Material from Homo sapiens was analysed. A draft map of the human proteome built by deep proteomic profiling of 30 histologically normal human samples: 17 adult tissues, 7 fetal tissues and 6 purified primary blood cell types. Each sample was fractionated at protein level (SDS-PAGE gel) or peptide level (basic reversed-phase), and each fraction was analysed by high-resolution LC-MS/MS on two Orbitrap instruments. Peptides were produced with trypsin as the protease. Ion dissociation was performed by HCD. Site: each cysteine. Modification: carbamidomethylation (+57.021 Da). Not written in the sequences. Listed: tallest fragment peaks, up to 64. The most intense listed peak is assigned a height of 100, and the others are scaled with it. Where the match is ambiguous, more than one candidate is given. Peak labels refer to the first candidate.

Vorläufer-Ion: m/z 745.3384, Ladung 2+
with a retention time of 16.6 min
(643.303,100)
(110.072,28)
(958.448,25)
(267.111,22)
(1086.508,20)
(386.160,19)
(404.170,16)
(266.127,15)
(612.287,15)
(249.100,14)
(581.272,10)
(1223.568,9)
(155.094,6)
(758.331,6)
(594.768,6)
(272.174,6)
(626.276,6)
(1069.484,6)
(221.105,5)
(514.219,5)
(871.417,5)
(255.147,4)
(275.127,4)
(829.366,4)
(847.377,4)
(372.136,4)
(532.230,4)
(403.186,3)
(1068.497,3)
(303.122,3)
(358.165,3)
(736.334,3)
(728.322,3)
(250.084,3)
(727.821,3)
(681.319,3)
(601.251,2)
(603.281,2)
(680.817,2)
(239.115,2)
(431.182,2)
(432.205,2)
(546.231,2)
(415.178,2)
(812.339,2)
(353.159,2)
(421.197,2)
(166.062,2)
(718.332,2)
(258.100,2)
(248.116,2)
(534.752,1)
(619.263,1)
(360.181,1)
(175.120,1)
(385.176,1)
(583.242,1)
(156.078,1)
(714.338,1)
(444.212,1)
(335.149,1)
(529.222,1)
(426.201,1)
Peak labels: y1 +R = 175.120; y2 +P = 272.174; y3 +C = 432.205; y5 +PN = 643.303; y6 +D = 758.331; y7 +L = 871.417; y8 +S = 958.448; y9 +Q = 1086.508; y10 +H = 1223.568; y10^2 = 612.287; y11^2 +H = 680.817; b2 +EH = 267.111; b3 +H = 404.170; b4 +Q = 532.230; b5 +S = 619.263; b7 +LD = 847.377; y2-NH3 = 255.147; y3-NH3 = 415.178; y4-NH3 = 529.222; y5-NH3 = 626.276; y9-H2O = 1068.497; y9-NH3 = 1069.484; y9-H2O^2 = 534.752; y10-H2O^2 = 603.281; b2-H2O = 249.100; b3-H2O = 386.160; b4-H2O = 514.219; b5-H2O = 601.251; b6-H2O = 714.338; b6-NH3^2 = 358.165; b7-H2O = 829.366; a2 = 239.115; precursor-H2O^2 = 736.334; internal HQ = 266.127; internal HH = 275.127; internal HQS-H2O = 335.149; internal HQS = 353.159; internal PNC = 372.136; internal HHQ = 403.186; internal QSLD = 444.212; imm. H = 110.072; y11^2 M+1 = 681.319
Interpretation: EHHQSLDPNCPR 0.99
Elemental formula: C60H92N22O21S | Calculated mass: 1488.6528 Da | Precursor mass error: +6.3 ppm | Protein match: Cytochrome P450 2E1 (CYP2E1, P05181) | Location: 252-263 | Species: Homo sapiens | Precursor neutral mass: 1488.662 Da | Order not fixed by the main ion series: P8-N9